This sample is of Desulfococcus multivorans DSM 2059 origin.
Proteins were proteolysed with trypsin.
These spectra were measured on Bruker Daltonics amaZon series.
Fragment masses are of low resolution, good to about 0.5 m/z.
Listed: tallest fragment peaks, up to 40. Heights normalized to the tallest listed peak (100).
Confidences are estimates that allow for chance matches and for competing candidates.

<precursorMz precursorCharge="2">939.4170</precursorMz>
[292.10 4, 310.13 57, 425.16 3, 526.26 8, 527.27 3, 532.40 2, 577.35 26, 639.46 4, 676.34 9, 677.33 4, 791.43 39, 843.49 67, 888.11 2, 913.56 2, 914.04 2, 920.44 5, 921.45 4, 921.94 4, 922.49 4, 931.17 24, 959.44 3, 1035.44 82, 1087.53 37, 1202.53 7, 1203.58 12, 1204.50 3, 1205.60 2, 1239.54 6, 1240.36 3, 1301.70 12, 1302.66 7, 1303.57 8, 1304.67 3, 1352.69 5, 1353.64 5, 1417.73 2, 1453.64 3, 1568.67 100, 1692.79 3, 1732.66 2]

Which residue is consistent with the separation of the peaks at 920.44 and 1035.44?
Between the peaks lies a gap of 115.00, matching aspartate (D), for which the residue mass is 115.03.

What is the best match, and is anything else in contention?
GKEFDVDEDGFITDYK (prob. 99%)

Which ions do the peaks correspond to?
292.10: y2-H2O, 310.13: y2, 425.16: y3, 526.26: y4, 527.27: y4 isotope, 577.35: b5, 639.46: y5, 676.34: b6, 677.33: b6 isotope, 791.43: b7, 843.49: y7, 920.44: b8, 931.17: precursor-NH3++, 1035.44: b9, 1087.53: y9, 1202.53: y10, 1239.54: b11, 1240.36: b11 isotope, 1301.70: y11, 1302.66: y11 isotope, 1352.69: b12, 1353.64: b12 isotope, 1453.64: b13, 1568.67: b14, 1692.79: y14

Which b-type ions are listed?
b5, b6, b7, b8, b9, b11, b12, b13 and b14.

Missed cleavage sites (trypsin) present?
Missed cleavage count: 1; located after K2.

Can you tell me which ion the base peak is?
m/z 1568.67 = b14; the first 14 residues (GKEFDVDEDGFITD), charge 1+.

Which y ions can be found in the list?
y2, y3, y4, y5, y7, y9, y10, y11 and y14.